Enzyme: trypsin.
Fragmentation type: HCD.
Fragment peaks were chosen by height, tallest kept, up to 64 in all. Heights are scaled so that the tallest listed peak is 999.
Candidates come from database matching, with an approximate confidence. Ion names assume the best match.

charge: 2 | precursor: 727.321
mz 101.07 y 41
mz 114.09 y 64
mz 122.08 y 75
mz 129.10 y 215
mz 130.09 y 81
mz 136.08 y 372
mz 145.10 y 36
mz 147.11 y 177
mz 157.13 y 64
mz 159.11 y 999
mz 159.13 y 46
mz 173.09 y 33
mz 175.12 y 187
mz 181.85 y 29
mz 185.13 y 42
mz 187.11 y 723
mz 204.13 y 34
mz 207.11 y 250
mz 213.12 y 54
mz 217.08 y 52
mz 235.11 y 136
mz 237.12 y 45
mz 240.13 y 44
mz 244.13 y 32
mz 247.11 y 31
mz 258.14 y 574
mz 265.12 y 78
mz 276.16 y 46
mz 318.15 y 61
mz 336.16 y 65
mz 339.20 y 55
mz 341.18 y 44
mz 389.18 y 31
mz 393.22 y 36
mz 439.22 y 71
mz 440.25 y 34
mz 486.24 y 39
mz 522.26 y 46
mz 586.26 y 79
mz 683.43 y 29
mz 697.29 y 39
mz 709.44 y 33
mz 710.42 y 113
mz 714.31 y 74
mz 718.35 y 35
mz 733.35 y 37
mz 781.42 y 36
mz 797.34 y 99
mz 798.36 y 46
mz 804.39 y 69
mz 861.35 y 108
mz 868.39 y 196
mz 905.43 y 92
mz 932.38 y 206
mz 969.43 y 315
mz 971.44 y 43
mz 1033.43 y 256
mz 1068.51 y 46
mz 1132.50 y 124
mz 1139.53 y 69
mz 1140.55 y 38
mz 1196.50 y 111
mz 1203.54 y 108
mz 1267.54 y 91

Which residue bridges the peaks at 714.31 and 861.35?
Subtraction gives 147.04, which matches the residue mass of methionine (M) with oxidation (147.04).

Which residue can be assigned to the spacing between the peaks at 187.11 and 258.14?
The interval measures 71.03 and matches alanine (A), residue mass 71.04.

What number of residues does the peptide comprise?
It contains 12 residues.

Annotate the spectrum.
[(147.11, "y1+"), (276.16, "y2+"), (439.22, "y3+"), (586.26, "y4+"), (714.31, "y5+"), (861.35, "y6+"), (932.38, "y7+"), (1033.43, "y8+"), (1196.50, "y9+"), (1267.54, "y10+"), (187.11, "b2+"), (258.14, "b3+"), (522.26, "b5+"), (868.39, "b8+"), (129.10, "y1-H2O+"), (130.09, "y1-NH3+"), (697.29, "y5-NH3+"), (969.43, "y8-CH4SO+"), (1132.50, "y9-CH4SO+"), (1203.54, "y10-CH4SO+"), (240.13, "b3-H2O+"), (804.39, "b8-CH4SO+"), (159.11, "a2+"), (145.10, "int. TA-CO"), (173.09, "int. TA"), (207.11, "int. AY-CO"), (235.11, "int. AY"), (237.12, "int. YT-CO"), (247.11, "int. YT-H2O"), (265.12, "int. YT"), (318.15, "int. AYT-H2O"), (336.16, "int. AYT"), (101.07, "immonium Q"), (136.08, "immonium Y")]

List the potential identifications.
SVAYTAM(+15.99)QM(+15.99)YEK, confident

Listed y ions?
y1, y2, y3, y4, y5, y6, y7, y8, y9 and y10.

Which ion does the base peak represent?
m/z 159.11 = a2+; the first 2 residues (SV), charge 1+, minus CO.

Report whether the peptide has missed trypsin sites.
No missed cleavages.